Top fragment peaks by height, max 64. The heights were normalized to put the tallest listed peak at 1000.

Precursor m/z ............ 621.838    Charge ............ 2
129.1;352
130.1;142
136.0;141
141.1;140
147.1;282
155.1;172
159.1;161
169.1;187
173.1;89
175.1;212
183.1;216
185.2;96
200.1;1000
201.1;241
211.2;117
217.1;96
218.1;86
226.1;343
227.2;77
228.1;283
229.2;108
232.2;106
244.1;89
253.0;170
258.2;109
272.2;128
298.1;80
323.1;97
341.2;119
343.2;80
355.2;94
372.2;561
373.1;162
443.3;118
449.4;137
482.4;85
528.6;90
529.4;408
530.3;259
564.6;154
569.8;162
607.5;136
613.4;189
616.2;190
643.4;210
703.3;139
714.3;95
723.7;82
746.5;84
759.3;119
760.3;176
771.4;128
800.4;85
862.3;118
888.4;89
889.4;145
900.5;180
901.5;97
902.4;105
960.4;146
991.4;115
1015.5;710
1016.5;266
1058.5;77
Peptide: NLDEQLSAPKK - 99%
PTMs: none
Calculated mass: 1241.6616 Da
Matched intensity: 41%
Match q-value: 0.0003
Protein: CCR4-NOT transcription complex subunit 1 (CNOT1, A5YKK6)
Protein positions: 1311-1321
Species: Homo sapiens
Fragment assignments: 200.1 a2, 1015.5 y9, 372.2 y3, 129.1 y1-H2O, 228.1 b2, 147.1 y1, 1016.5 y9 13C, 643.4 y6, 900.5 y8, 373.1 y3 13C, 771.4 y7, 443.3 y4, 211.2 b2-NH3, 258.2 y2-NH3, 901.5 y8 13C, 800.4 b7, 343.2 b3

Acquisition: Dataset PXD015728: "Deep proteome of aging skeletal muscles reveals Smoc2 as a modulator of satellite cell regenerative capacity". Sample organism: Homo sapiens. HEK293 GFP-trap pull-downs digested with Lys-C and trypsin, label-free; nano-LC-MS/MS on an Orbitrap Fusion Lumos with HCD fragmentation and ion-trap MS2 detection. Cleaved with trypsin. Run on Orbitrap Fusion Lumos. The fragment scans are low resolution (about ±0.5 m/z).